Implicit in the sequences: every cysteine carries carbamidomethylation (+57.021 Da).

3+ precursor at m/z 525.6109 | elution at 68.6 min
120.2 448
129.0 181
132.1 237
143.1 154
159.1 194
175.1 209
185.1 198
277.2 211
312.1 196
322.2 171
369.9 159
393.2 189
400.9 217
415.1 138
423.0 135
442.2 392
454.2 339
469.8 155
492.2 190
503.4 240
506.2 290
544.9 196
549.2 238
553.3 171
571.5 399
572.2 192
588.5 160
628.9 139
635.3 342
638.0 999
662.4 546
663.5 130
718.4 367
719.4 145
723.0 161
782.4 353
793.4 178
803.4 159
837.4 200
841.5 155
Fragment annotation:
120.2 → imm. F
175.1 → y1+
185.1 → b2+
322.2 → b3+
393.2 → b4+
492.2 → b5+
506.2 → y4+
549.2 → b6+
635.3 → y5+
662.4 → b7+
663.5 → b7+ isotope
782.4 → y6+
793.4 → b8+
Proposed peptide: ALHAVGLMFEAM(+15.99)IR
Match probability: 99%
PTMs: oxidation on M12; Formula: C70H115N19O18S2; Monoisotopic mass: 1573.8109 Da; Precursor mass error: -0.0 ppm; Bond coverage: 10 of 13; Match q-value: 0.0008; Source protein: Propionyl-CoA carboxylase beta chain (MSMEG_4329, A0R0B6); Protein's organism: Mycolicibacterium smegmatis; Observed mass: 1573.811 Da; Residues the ladder does not order: A1-L2, A11-I13

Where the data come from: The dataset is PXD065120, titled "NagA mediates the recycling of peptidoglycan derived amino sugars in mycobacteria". The biological source of the sample is Mycolicibacterium smegmatis. Conditions of this sample: material: whole cells; medium: Middlebrook 7H9; time: mid-exponential phase (OD600 0.8); genotype: nagA deletion mutant. The peptides come from proteins digested with trypsin. The instrument in this experiment was Orbitrap Fusion. Low-resolution MS/MS; allow 0.5 m/z on fragment masses.